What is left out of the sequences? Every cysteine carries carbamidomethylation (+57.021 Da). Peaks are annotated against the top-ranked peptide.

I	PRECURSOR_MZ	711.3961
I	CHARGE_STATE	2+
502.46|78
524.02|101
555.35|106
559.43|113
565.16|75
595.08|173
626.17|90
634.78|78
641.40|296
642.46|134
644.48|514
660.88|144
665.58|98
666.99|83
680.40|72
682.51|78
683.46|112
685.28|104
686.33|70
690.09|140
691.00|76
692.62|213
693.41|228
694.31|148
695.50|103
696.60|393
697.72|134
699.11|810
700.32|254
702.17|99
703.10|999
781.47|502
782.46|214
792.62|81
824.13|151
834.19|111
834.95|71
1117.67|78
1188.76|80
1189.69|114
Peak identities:
| m/z | ion |
|---|---|
| 641.40 | y7+ |
| 781.47 | b8+ |
| 524.02 | b11++ +PPA |
| 1117.67 | b12+ +A |
| 559.43 | b12++ |
| 1188.76 | b13+ +A |
| 595.08 | b13++ |
| 693.41 | b7-NH3+ |
| 682.51 | a7+ |
| 642.46 | y7+ M+1 |
| 782.46 | b8+ M+1 |
Candidates:
- RPGQASLAPPAAASK 90%
Modified residues: none
Calculated monoisotopic mass: 1420.7787 Da
Protein match: Laccase (CHLRE_01g031500v5, A0A2K3E6T3)
Organism: Chlamydomonas reinhardtii
Order taken from the database: R1-A8, P9-A11, S14-K15

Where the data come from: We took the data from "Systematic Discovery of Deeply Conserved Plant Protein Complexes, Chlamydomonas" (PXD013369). Species: Chlamydomonas reinhardtii. Proteins were digested with trypsin. Fragment masses are of low resolution, good to about 0.5 m/z.